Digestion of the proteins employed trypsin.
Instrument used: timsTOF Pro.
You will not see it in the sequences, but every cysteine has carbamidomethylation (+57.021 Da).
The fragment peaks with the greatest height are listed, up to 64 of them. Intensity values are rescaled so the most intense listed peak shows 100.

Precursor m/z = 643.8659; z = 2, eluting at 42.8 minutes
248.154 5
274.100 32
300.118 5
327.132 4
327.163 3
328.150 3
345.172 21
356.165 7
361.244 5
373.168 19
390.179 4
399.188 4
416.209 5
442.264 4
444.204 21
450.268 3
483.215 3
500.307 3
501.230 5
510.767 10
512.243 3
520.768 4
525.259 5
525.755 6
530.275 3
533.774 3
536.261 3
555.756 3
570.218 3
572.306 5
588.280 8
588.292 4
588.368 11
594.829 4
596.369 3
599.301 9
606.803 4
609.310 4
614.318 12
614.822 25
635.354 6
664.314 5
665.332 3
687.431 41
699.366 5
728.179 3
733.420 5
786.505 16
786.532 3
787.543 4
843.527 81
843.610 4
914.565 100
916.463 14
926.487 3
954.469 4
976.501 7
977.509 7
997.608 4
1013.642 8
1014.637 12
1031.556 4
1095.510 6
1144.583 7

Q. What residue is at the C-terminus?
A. That is lysine (K).

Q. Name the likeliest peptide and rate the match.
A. SDAVAGVVNIITK
Probability correct: 99%

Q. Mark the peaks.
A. 274.100 [b3]; 361.244 [y3]; 373.168 [b4]; 442.264 [int. NIIT]; 444.204 [b5]; 483.215 [b6-H2O]; 501.230 [b6]; 588.368 [y5]; 635.354 [parent-NH3++]; 687.431 [y6]; 699.366 [b8]; 786.505 [y7]; 843.527 [y8]; 914.565 [y9]; 926.487 [b10]; 1013.642 [y10]

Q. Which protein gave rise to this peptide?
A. TonB-dependent outer membrane receptor (CCNA_01155, A0A0H3C8S1), residues 169 to 181.

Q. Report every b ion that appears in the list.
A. b3, b4, b5, b6, b8 and b10.

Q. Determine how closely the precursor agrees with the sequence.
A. Referenced to the computed m/z of 643.8694, the error is -5.4 ppm.

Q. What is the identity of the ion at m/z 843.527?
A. Peak m/z 843.527 -> y8: the last 8 residues (GVVNIITK), charge 1+.